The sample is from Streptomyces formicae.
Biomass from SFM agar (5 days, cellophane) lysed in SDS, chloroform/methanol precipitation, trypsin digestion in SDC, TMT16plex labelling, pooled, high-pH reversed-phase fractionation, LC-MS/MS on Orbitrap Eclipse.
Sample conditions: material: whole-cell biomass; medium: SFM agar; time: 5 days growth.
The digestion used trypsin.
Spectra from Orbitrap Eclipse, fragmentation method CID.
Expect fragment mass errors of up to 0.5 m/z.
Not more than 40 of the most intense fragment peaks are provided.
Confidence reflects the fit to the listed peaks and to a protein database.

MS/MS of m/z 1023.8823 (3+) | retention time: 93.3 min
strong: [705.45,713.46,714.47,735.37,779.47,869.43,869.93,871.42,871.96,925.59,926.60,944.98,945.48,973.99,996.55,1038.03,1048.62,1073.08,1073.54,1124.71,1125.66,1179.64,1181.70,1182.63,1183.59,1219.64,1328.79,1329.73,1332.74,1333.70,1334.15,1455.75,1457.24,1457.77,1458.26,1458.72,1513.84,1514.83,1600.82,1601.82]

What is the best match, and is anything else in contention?
(tmtpro)-VSVDTLEGNLHSGQFGGAAPDALAALVR [0.99]

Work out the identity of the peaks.
713.46 is y7; 925.59 is y9; 996.55 is y10; 1124.71 is y12; 1181.70 is y13; 1328.79 is y14; 1513.84 is y16; 1600.82 is y17; 869.93 is y18²⁺; 1334.15 is y27²⁺; 705.45 is b4; 1048.62 is b7; 1219.64 is b9; 1332.74 is b10; 735.37 is b11²⁺; 871.42 is b14²⁺; 945.48 is b15²⁺; 1073.54 is b19²⁺; 714.47 is y7 iso1; 926.60 is y9 iso1; 1601.82 is y17 iso1

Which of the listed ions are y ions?
y7, y9, y10, y12, y13, y14, y16, y17, y18 and y27.

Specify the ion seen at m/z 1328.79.
m/z 1328.79: y14, the last 14 residues (FGGAAPDALAALVR), charge 1+.

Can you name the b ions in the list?
b4, b7, b9, b10, b11, b14, b15 and b19.